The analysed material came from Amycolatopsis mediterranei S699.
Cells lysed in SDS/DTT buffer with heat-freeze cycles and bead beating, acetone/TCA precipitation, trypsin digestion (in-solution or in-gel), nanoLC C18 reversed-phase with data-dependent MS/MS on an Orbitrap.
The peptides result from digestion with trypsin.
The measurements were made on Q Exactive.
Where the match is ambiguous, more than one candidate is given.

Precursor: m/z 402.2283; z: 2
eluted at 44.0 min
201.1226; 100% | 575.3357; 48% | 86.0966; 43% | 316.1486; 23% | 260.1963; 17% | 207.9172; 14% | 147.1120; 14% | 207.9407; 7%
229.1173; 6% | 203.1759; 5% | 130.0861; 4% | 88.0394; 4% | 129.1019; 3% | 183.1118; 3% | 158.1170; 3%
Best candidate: DLSDILK
Probability correct: 0.98
Elemental formula: C35H62N8O13
Calculated monoisotopic mass: 802.4436 Da
Precursor error: -2.0 ppm
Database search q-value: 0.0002
Taxon: Amycolatopsis mediterranei
Observed mass: 802.442 Da
Fragment annotation: imm. L/I (86.10), a1 (88.04), y1-H2O (129.10), y1-NH3 (130.09), y1 (147.11), a2 (201.12), b2 (229.12), y2 (260.20), b3 (316.15), y5 (575.34)